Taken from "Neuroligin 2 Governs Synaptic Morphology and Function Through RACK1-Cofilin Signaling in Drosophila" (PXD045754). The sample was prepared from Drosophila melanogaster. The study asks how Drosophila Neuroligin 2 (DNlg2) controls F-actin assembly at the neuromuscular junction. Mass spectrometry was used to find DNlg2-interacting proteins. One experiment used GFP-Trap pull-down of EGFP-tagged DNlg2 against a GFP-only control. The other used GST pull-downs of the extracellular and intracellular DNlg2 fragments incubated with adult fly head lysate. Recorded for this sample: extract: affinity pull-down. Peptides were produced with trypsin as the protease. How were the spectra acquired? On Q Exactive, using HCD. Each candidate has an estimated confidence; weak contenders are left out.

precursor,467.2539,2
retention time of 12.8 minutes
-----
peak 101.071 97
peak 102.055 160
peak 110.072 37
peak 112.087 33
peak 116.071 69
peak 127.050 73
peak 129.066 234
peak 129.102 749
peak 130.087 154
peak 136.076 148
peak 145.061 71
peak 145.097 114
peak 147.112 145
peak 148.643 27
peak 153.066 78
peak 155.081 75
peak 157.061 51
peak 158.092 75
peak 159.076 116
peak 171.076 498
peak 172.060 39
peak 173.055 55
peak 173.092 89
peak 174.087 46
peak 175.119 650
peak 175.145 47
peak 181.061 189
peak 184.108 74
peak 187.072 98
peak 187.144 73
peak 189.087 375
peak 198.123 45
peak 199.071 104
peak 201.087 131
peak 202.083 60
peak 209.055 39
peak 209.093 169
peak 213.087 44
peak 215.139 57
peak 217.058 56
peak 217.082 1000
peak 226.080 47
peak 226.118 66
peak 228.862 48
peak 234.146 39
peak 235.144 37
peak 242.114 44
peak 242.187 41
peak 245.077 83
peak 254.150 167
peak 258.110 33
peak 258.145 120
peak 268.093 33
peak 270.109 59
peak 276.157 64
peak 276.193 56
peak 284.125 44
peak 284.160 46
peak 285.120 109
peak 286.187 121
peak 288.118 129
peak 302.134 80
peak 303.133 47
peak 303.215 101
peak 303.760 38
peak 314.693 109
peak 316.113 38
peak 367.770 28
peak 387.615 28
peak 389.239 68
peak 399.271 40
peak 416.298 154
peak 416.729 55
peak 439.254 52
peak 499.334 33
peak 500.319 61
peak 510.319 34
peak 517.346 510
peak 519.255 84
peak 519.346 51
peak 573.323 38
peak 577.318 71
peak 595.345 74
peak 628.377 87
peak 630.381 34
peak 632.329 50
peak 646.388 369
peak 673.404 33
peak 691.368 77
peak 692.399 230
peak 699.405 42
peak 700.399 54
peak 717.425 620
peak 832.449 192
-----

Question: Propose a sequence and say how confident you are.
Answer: TDAETLKR (almost certain, 99%)

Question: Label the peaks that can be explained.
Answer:
217.082 → b2+
175.119 → y1+
717.425 → y6+
517.346 → y4+
189.087 → a2+
646.388 → y5+
832.449 → y7+
102.055 → imm. E
416.298 → y3+
201.087 → internal AE
288.118 → b3+
286.187 → y2-NH3+
159.076 → internal DA-CO
314.693 → y5-H2O++
199.071 → b2-H2O+
303.215 → y2+
187.072 → internal DA
173.092 → internal AE-CO
628.377 → y5-H2O+
302.134 → internal AET
158.092 → y1-NH3+
187.144 → internal TL-CO
500.319 → y4-NH3+
270.109 → b3-H2O+
215.139 → internal TL
416.729 → y7++
700.399 → y6-NH3+
284.125 → internal AET-H2O
242.187 → internal LK
399.271 → y3-NH3+
316.113 → internal DAE
112.087 → imm. R-NH3
499.334 → y4-H2O+

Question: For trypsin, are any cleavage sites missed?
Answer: 1, after K7.

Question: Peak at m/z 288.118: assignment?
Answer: m/z 288.118: b3+, the first 3 residues (TDA), charge 1+.